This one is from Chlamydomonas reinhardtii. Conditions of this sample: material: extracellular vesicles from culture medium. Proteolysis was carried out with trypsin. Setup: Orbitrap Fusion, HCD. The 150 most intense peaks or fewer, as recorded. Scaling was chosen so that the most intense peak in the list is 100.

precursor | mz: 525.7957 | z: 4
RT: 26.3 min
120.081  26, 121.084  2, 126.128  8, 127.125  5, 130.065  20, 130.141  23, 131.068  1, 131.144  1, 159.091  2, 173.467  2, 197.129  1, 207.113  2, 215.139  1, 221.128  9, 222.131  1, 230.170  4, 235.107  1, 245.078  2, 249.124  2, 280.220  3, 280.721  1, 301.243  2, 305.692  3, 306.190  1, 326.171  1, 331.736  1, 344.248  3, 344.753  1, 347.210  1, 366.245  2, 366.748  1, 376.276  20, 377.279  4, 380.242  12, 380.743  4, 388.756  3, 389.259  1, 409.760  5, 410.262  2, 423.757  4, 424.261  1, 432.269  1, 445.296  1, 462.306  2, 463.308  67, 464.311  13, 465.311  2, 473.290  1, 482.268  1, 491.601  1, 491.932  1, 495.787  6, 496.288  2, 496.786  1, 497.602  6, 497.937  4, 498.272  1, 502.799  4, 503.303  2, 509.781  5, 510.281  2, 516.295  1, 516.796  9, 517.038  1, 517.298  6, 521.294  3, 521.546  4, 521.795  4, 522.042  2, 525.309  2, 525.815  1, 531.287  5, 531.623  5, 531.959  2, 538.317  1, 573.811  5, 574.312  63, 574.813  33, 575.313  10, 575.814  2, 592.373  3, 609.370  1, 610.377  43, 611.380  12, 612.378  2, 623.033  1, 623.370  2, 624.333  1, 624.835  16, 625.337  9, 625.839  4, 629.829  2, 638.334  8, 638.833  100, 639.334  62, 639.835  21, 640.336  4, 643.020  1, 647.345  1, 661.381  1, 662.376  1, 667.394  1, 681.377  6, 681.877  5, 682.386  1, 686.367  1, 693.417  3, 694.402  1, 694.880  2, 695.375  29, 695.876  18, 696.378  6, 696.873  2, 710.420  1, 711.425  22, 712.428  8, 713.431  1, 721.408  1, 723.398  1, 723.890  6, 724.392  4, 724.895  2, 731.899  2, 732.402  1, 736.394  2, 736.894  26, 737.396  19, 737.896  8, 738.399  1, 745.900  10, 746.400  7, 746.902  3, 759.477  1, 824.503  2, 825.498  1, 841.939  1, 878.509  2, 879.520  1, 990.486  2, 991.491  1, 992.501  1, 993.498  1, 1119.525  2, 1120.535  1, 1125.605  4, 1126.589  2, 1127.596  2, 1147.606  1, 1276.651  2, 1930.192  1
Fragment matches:
376.276,y1 +K[TMT6plex]
463.308,y2 +S
610.377,y3 +F
305.692,y3++
711.425,y4 +T
824.503,y5 +L
759.477,b3 +[TMT6plex]-K[TMT6plex]GD
380.242,b3++
423.757,b4++ +S
516.796,b5++ +W
1147.606,b6 +D
574.312,b6++
1276.651,b7 +E
638.833,b7++
695.375,b8++ +L
745.900,b9++ +T
445.296,y2-H2O
693.417,y4-H2O
694.402,y4-NH3
347.210,y4-H2O++
629.829,b7-H2O++
686.367,b8-H2O++
736.894,b9-H2O++
521.294,precursor-H2O++++
197.129,internal LT-H2O
207.113,internal FS-CO
215.139,internal LT
221.128,internal TF-CO
235.107,internal FS
245.078,internal DE
249.124,internal TF
120.081,imm. F
159.091,imm. W
230.170,intact tag
126.128,tag reporter
127.125,tag reporter
130.141,tag reporter
131.144,tag reporter
121.084,imm. F isotope
222.131,internal TF-CO isotope
377.279,y1 isotope
380.743,b3++ isotope
424.261,b4++ isotope
464.311,y2 isotope
465.311,y2 2nd isotope
517.298,b5++ isotope
521.546,precursor-H2O++++ isotope
521.795,precursor-H2O++++ 2nd isotope
522.042,precursor-H2O++++ 3rd isotope
574.813,b6++ isotope
575.313,b6++ 2nd isotope
575.814,b6++ 3rd isotope
611.380,y3 isotope
612.378,y3 2nd isotope
639.334,b7++ isotope
639.835,b7++ 2nd isotope
640.336,b7++ 3rd isotope
695.876,b8++ isotope
696.378,b8++ 2nd isotope
712.428,y4 isotope
713.431,y4 2nd isotope
737.396,b9-H2O++ isotope
737.896,b9-H2O++ 2nd isotope
738.399,b9-H2O++ 3rd isotope
746.400,b9++ isotope
746.902,b9++ 2nd isotope
Proposed peptides:
1) [TMT6plex]-K[TMT6plex]GDSWDELTFSK[TMT6plex] | 0.99
Modified residues: a TMT 6/10/11-plex tag on the N-terminus, a TMT 6/10/11-plex tag on K1 and a TMT 6/10/11-plex tag on K12 | Formula: C87[13C]12H153N18[15N]3O28 | Calculated monoisotopic mass: 2099.1508 Da | Precursor mass error: +1.4 ppm | Intensity explained: 78% | Cleavages seen: 9 of 11 | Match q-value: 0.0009 | Neutral mass: 2099.154 Da